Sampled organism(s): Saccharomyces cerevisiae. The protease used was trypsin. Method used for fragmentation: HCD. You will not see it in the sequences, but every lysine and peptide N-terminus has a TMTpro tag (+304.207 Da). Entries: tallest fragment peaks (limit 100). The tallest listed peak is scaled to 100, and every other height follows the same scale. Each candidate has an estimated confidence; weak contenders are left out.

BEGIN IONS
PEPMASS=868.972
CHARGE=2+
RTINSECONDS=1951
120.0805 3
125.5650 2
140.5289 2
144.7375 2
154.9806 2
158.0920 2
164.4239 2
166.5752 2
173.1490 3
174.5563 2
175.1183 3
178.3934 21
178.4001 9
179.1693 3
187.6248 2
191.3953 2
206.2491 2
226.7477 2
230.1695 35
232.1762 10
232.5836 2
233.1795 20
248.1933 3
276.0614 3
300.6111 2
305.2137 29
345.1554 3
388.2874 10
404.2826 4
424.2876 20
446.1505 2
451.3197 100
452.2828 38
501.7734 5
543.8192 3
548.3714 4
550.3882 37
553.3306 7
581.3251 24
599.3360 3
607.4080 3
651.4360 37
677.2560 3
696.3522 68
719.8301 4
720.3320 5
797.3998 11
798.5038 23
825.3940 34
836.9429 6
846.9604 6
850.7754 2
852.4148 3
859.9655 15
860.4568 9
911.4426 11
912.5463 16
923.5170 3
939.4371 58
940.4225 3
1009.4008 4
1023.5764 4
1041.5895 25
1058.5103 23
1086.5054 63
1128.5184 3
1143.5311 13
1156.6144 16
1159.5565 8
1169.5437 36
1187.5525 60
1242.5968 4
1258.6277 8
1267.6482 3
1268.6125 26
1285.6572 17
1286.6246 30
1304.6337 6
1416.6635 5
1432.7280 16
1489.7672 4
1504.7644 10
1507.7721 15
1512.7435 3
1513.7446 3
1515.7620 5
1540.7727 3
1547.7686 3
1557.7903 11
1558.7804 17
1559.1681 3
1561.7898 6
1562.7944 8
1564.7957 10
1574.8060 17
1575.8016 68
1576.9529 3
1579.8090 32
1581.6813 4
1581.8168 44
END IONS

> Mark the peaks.
y1 +K = 451.32, y2 +V = 550.39, y3 +T = 651.44, y4 +F = 798.50, y5 +N = 912.55, y6 +E = 1041.59, y7 +D = 1156.61, y8 +E = 1285.66, b1 +F = 452.28, b2 +E = 581.33, b3 +D = 696.35, b4 +E = 825.39, b5 +N = 939.44, b6 +F = 1086.51, b7 +T = 1187.55, b8 +V = 1286.62, y6-H2O = 1023.58, y8-H2O = 1267.65, b7-H2O = 1169.54, b8-H2O = 1268.61, a1 = 424.29, a2 = 553.33, a4 = 797.40, a5 = 911.44, a6 = 1058.51, a7 = 1159.56, a8 = 1258.63, p-H2O^2 = 859.97, p-NH3^2 = 860.46, imm. F = 120.08, tag ion = 305.21

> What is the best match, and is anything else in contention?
{"FEDENFTVK": "firm"}

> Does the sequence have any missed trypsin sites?
No site was missed.

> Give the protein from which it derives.
Peptidyl-prolyl cis-trans isomerase CPR6 (CPR6, P53691), residues 92 to 100.

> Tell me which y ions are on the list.
y1, y2, y3, y4, y5, y6, y7 and y8.